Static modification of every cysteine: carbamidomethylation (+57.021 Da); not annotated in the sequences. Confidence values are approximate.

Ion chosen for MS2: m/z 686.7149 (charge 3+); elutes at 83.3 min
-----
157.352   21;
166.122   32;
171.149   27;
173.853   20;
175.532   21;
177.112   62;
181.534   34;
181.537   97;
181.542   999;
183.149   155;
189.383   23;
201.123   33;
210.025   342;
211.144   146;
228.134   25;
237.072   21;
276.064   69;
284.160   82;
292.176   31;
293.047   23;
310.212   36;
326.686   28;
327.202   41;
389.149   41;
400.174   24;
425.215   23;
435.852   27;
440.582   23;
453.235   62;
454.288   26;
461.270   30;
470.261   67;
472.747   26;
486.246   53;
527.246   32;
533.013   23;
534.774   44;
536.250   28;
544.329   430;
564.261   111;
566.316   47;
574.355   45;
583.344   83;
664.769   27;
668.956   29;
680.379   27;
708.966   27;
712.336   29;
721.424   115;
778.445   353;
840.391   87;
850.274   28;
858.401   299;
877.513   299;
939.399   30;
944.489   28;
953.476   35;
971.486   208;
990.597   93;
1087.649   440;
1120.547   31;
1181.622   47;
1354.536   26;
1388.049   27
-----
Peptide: QLDLLCDIPLVGFINSLK (confidence 99%)
Error: -0.1 ppm
Explained intensity: 55%
Taxon: Homo sapiens
Precursor neutral mass: 2057.123 Da
Order not fixed by the main ion series: Q1-L4, C6-D7, N15-K18
Peak annotations:
- 461.270: y4+
- 574.355: y5+
- 721.424: y6+
- 778.445: y7+
- 877.513: y8+
- 990.597: y9+
- 1087.649: y10+
- 544.329: y10++
- 470.261: b4+
- 583.344: b5+
- 858.401: b7+
- 971.486: b8+
- 1181.622: b10+
- 453.235: b4-NH3+
- 566.316: b5-NH3+
- 840.391: b7-H2O+
- 953.476: b8-H2O+
- 183.149: int IP-CO
- 201.123: int SL
- 211.144: int IP
- 228.134: int IN
- 276.064: int CD
- 310.212: int PLV
- 389.149: int LCD

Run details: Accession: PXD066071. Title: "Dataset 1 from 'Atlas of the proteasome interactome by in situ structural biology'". The sample is from Homo sapiens. Sample details: treatment: in situ SDA crosslinking with UV; fraction: SEC fraction 5. Enzymatic digestion was performed using trypsin. Acquisition instrument: Orbitrap Eclipse.